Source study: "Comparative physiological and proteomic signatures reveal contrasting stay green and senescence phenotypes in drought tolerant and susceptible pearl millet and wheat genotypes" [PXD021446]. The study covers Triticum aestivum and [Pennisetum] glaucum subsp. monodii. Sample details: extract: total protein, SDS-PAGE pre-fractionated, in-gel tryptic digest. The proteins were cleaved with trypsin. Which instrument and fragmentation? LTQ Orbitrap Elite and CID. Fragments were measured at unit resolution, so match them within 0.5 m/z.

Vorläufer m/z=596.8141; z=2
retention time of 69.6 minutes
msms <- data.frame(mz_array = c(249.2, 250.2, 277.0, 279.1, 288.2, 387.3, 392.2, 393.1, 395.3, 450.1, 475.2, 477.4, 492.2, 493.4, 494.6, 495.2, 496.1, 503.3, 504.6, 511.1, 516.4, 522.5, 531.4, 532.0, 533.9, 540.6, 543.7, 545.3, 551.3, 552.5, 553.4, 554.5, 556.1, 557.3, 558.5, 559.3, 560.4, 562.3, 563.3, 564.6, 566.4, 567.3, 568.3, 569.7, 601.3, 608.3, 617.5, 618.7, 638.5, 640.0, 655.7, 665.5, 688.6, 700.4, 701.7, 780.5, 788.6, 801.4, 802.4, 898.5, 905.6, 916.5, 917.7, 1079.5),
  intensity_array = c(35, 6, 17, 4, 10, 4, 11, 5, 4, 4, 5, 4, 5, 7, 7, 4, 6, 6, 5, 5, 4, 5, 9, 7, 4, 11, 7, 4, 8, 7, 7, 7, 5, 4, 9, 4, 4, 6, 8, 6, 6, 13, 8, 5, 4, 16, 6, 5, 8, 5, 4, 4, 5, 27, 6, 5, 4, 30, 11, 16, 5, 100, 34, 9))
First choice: IYDTDPTVLR (confidence 99%)
PTMs: none
Molecular formula: C53H85N13O18
Calculated mass: 1191.6136 Da
Precursor error: +0.1 ppm
Observed mass: 1191.614 Da
Stretches of unproven order: P6-T7, L9-R10
Ions assigned: a2 = 249.2, b2 = 277.0, y2 = 288.2, y3 = 387.3, b3 = 392.2, b4-H2O = 475.2, b4 = 493.4, y9-H2O++ = 531.4, y9++ = 540.6, y5-H2O = 567.3, b5 = 608.3, y6 = 700.4, y7 = 801.4, y7 13C = 802.4, y8-H2O = 898.5, b8 = 905.6, y8 = 916.5, y9 = 1079.5